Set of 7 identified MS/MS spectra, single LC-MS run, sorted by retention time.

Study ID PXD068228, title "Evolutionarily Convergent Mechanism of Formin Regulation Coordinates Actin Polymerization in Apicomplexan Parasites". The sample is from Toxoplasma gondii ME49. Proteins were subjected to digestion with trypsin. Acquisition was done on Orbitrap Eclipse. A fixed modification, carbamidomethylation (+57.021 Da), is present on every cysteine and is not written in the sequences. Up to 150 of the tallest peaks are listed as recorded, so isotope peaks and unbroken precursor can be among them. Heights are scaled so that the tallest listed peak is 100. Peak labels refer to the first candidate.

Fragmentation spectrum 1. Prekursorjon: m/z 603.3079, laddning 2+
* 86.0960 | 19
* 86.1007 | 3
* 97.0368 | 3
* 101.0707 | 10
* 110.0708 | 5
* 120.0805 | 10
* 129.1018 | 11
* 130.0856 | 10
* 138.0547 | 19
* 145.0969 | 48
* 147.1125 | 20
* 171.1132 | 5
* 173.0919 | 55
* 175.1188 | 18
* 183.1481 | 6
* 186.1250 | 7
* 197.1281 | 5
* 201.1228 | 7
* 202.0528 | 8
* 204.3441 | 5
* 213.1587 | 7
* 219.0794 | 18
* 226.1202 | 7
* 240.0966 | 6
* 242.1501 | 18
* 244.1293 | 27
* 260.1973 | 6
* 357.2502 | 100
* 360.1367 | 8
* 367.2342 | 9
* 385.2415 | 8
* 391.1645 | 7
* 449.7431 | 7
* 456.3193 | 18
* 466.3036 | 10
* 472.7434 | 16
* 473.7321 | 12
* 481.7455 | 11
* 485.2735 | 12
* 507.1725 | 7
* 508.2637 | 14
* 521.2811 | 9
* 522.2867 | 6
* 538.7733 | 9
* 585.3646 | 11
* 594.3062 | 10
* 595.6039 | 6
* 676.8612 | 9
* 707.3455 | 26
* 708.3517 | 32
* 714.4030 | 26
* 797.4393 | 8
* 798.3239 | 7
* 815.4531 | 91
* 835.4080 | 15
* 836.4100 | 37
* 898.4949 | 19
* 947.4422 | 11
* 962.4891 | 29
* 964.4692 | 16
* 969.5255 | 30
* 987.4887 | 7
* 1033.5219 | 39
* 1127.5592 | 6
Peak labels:
147.1125,y1
260.1973,y2
357.2502,y3
456.3193,y4
585.3646,y5
714.4030,y6
815.4531,y7
962.4891,y8
481.7455,y8++
1033.5219,y9
173.0919,b2
244.1293,b3
391.1645,b4
129.1018,y1-H2O
130.0856,y1-NH3
797.4393,y7-H2O
472.7434,y8-H2O++
969.5255,y9-CH4SO
508.2637,y9-H2O++
226.1202,b3-H2O
145.0969,a2
594.3062,parent-H2O++
197.1281,int VP
219.0794,int AM[Oxidation]
507.1725,int M[Oxidation]TEE
86.0960,imm L/I
Top hit: TAAM[Oxidation]TEEVPLK
Confidence: 0.99
Mods: oxidation on M4
From protein: Zinc finger (CCCH type) motif-containing protein (TGME49_248270, S8ERX0)
Location: 92-102

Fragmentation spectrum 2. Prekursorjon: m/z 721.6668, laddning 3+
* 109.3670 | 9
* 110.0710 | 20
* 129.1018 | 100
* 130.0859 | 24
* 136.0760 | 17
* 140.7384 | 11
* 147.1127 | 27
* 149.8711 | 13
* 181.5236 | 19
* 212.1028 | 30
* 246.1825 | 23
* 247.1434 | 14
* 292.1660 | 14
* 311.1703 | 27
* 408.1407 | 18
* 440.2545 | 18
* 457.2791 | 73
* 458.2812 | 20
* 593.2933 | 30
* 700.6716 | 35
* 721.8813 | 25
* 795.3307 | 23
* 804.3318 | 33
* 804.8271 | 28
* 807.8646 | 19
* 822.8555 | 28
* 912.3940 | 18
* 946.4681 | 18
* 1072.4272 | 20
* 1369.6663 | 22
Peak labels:
147.1127,y1
246.1825,y2
457.2791,y4
946.4681,y8
292.1660,b2
795.3307,b6
804.3318,b13++
129.1018,y1-H2O
130.0859,y1-NH3
440.2545,y4-NH3
212.1028,int PN
311.1703,int VPN
408.1407,int YED
110.0710,imm H
136.0760,imm Y
458.2812,y4 iso1
804.8271,b13++ iso1
Top hit: KYEDVCPTSHNM[Oxidation]EVPNVK
Confidence: 0.90
Mods: oxidation on M12
From protein: Eukaryotic translation initiation factor 5A (TGME49_251810, A0A125YIS4)
Location: 70-87

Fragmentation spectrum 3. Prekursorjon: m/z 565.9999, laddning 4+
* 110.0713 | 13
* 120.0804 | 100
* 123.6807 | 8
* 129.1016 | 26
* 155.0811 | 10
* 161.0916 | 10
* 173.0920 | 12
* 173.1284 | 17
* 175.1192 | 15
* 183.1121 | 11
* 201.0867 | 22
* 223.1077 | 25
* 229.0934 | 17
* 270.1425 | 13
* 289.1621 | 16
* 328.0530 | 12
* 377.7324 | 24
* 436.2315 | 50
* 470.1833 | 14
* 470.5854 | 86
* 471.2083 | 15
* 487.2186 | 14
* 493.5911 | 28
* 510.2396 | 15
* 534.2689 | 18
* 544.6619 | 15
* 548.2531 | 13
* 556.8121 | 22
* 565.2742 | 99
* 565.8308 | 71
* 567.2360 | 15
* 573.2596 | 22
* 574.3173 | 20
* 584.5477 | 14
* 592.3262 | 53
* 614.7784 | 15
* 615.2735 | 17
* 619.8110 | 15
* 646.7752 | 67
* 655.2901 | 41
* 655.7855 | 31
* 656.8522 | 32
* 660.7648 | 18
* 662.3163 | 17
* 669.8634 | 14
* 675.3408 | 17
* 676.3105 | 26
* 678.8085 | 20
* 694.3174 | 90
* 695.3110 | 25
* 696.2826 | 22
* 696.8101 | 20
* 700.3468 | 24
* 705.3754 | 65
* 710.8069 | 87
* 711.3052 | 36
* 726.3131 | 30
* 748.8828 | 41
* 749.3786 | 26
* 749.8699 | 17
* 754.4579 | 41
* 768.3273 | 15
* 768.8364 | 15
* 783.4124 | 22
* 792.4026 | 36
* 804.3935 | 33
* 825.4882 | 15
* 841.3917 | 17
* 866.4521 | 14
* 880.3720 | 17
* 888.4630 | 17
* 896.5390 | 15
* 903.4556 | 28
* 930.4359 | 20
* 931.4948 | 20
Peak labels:
175.1192,y1
289.1621,y2
436.2315,y3
694.3174,y5
841.3917,y6
510.2396,b4
726.3131,b6
573.2596,b10++
646.7752,b11++
710.8069,b12++
548.2531,y4-NH3
676.3105,y5-H2O
662.3163,b6-CH4SO
470.1833,int QHGM[Oxidation]
567.2360,int PQHGM[Oxidation]
110.0713,imm H
120.0804,imm F
711.3052,b12++ iso1
Top hit: KYAM[Oxidation]TDPQHGM[Oxidation]QFEEFNR
Confidence: 0.99
Mods: oxidation on M4 and oxidation on M11
From protein: COPI associated protein, putative (TGME49_260500, A0A125YRL0)
Location: 205-222

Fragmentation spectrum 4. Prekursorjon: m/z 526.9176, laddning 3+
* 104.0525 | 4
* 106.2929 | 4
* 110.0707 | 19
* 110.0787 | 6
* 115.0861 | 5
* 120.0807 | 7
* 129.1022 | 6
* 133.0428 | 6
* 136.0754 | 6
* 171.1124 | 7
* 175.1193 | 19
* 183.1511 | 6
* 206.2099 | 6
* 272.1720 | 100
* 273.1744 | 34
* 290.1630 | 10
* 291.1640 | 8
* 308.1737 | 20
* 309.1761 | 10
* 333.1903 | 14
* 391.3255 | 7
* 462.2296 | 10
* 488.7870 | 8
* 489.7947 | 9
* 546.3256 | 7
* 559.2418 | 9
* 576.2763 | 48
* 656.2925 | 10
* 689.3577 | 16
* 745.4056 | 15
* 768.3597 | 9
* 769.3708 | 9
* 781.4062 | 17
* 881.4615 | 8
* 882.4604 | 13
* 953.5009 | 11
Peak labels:
175.1193,y1
333.1903,y3
462.2296,y4
576.2763,y5
689.3577,y6
559.2418,y5-NH3
115.0861,a2
104.0525,imm M
133.0428,imm C(cam)
Top hit: AAMCTLNQLNEGTR
Confidence: 0.90
Mods: only the fixed ones
From protein: 2-oxoglutarate dehydrogenase, mitochondrial (TGME49_244200, S8F732)
Location: 939-952

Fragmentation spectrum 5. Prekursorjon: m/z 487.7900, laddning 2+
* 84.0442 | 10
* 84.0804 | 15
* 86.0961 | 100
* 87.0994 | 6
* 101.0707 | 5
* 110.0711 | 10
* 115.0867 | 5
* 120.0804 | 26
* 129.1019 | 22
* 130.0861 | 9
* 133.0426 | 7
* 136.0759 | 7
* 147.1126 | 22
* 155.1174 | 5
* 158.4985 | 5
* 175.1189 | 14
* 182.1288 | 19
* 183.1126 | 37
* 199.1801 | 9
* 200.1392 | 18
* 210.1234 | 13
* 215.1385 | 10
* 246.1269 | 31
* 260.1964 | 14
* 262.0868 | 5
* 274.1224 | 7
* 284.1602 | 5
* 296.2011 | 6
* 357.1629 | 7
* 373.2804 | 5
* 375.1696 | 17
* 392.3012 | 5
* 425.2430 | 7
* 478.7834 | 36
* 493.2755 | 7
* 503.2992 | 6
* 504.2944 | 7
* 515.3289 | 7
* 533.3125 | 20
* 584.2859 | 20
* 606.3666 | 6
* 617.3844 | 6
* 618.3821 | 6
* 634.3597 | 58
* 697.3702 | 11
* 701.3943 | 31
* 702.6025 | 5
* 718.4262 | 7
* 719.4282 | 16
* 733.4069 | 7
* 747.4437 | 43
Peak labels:
147.1126,y1
260.1964,y2
373.2804,y3
533.3125,y4
634.3597,y5
747.4437,y6
129.1019,y1-H2O
130.0861,y1-NH3
210.1234,b2-H2O
425.2430,b4-NH3
584.2859,b5-H2O
697.3702,b6-H2O
101.0707,a1
200.1392,a2
478.7834,parent-H2O++
215.1385,int IT
246.1269,int CI-CO
262.0868,int TC
274.1224,int CI
375.1696,int ITC
84.0442,imm Q-NH3
84.0804,imm K-NH3
86.0961,imm L/I
133.0426,imm C(cam)
87.0994,imm L/I iso1
Top hit: QVITCILK
Confidence: 0.99
Mods: only the fixed ones
From protein: DNA-directed RNA polymerase subunit (POLR1A, S8F472)
Location: 1053-1060

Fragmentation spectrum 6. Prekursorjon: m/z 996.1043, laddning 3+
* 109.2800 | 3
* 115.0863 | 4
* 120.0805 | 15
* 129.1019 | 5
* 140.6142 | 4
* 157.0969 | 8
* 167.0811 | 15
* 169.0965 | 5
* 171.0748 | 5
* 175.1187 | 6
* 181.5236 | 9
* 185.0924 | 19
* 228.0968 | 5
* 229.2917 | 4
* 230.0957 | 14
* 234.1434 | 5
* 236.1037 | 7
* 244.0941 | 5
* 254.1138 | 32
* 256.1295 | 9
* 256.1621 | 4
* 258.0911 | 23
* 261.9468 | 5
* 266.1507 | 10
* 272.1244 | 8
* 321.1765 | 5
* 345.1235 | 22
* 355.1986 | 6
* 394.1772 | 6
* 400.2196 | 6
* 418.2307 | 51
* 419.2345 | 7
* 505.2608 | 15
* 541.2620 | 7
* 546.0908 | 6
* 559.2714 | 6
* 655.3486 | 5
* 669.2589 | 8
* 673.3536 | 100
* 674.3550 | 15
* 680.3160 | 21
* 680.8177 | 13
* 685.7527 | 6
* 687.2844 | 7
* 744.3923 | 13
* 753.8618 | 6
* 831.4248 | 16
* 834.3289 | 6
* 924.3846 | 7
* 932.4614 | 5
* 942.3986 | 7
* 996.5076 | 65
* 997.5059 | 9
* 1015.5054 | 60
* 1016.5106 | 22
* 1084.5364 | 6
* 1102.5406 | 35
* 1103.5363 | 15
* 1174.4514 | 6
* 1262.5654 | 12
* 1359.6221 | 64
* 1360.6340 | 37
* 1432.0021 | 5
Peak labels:
234.1434,y2
321.1765,y3
418.2307,y4
505.2608,y5
673.3536,y7
744.3923,y8
831.4248,y9
1015.5054,y11
1102.5406,y12
1262.5654,y13
1359.6221,y14
680.3160,y14++
753.8618,y15++
559.2714,b6
129.1019,y1-H2O
400.2196,y4-H2O
655.3486,y7-H2O
1084.5364,y12-H2O
171.0748,b2-H2O
541.2620,b6-H2O
157.0969,int SP-CO
167.0811,int SP-H2O
169.0965,int AP
185.0924,int SP
230.0957,int PC-CO
254.1138,int SPS-H2O
256.1295,int SAP
258.0911,int PC
272.1244,int SPS
345.1235,int CSP
355.1986,int PSVA
120.0805,imm F
419.2345,y4 iso1
674.3550,y7 iso1
680.8177,y14++ iso1
1016.5106,y11 iso1
1103.5363,y12 iso1
1360.6340,y14 iso1
Top hit: STSPSVASSSASCSPSFPCSPSSAPASPSSK
Confidence: 0.90
Mods: only the fixed ones
From protein: WD domain, G-beta repeat-containing protein (TGME49_315140, A0A125YYT5)
Location: 77-107

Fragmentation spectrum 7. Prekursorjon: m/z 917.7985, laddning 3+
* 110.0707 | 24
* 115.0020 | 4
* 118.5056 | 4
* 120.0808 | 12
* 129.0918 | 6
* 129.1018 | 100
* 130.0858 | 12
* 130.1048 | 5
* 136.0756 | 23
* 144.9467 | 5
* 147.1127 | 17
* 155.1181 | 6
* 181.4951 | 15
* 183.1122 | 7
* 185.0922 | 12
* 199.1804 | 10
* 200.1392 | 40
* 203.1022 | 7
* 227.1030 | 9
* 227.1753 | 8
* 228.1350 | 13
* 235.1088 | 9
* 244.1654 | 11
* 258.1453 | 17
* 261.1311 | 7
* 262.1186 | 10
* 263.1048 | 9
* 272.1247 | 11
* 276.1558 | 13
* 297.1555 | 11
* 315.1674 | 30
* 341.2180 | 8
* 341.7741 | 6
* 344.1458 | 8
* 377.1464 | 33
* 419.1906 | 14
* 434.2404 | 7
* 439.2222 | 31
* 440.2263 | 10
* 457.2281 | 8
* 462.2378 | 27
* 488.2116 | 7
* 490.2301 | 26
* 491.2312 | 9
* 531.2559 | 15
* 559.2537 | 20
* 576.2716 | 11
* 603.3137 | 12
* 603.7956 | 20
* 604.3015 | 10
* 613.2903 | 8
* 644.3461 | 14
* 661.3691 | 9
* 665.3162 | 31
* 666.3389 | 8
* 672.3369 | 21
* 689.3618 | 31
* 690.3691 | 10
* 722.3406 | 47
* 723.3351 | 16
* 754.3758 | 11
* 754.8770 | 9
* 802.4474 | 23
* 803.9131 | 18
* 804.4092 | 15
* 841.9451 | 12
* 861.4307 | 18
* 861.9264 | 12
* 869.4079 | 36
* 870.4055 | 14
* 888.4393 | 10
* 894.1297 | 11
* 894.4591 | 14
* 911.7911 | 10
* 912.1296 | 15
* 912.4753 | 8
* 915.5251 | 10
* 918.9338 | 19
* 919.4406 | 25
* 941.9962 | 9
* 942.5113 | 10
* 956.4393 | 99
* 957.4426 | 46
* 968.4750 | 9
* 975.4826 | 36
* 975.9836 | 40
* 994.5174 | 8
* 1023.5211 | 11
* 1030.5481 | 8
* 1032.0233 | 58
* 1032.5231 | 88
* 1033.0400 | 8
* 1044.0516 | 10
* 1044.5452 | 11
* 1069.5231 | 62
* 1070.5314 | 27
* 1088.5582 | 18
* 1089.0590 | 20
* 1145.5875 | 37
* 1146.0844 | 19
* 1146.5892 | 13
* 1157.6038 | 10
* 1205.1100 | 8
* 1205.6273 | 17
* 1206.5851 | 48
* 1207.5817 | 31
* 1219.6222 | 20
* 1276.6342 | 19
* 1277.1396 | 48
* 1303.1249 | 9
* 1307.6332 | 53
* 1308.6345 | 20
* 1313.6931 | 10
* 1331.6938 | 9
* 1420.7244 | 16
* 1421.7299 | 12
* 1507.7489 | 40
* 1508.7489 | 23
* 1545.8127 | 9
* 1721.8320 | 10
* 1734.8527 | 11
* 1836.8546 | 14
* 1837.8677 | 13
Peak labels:
147.1127,y1
276.1558,y2
439.2222,y3
665.3162,y5
722.3406,y6
869.4079,y7
956.4393,y8
1069.5231,y9
1206.5851,y10
603.7956,y10++
1307.6332,y11
1420.7244,y12
1507.7489,y13
754.3758,y13++
803.9131,y14++
1721.8320,y15
861.4307,y15++
1836.8546,y16
975.4826,y17++
1032.0233,y18++
1088.5582,y19++
1276.6342,y22++
894.1297,y23+++
200.1392,b2
315.1674,b3
462.2378,b4
576.2716,b5
689.3618,b6
802.4474,b7
915.5251,b8
1030.5481,b9
1145.5875,b10
1331.6938,b12
666.3389,b12++
1545.8127,b14
841.9451,b15++
941.9962,b17++
1044.0516,b19++
1303.1249,b23++
129.1018,y1-H2O
130.0858,y1-NH3
258.1453,y2-H2O
1023.5211,y18-NH3++
183.1122,b2-NH3
297.1555,b3-H2O
559.2537,b5-NH3
672.3369,b6-NH3
1313.6931,b12-H2O
434.2404,a4
661.3691,a6
911.7911,parent-H2O+++
199.1804,int IL-CO
227.1030,int PE
227.1753,int IL
228.1350,int NI
235.1088,int SF
262.1186,int FN
263.1048,int DF
341.2180,int NIL
344.1458,int LDD
377.1464,int DFN
457.2281,int LLDD
490.2301,int DFNI
110.0707,imm H
120.0808,imm F
136.0756,imm Y
130.1048,y1-H2O iso1
440.2263,y3 iso1
491.2312,int DFNI iso1
604.3015,y10++ iso1
690.3691,b6 iso1
754.8770,y13++ iso1
804.4092,y14++ iso1
861.9264,y15++ iso1
870.4055,y7 iso1
894.4591,y23+++ iso1
912.1296,parent-H2O+++ iso1
957.4426,y8 iso1
975.9836,y17++ iso1
1032.5231,y18++ iso1
1044.5452,b19++ iso1
1070.5314,y9 iso1
1089.0590,y19++ iso1
1146.5892,b10 iso1
1207.5817,y10 iso1
1277.1396,y22++ iso1
1308.6345,y11 iso1
1421.7299,y12 iso1
1508.7489,y13 iso1
1837.8677,y16 iso1
Top hit: AKDFNILLDDVSLTHLSFGPEYEK
Confidence: 0.99
Mods: none
From protein: Prohibitin (TGME49_233100, A0A125YWW4)
Location: 164-187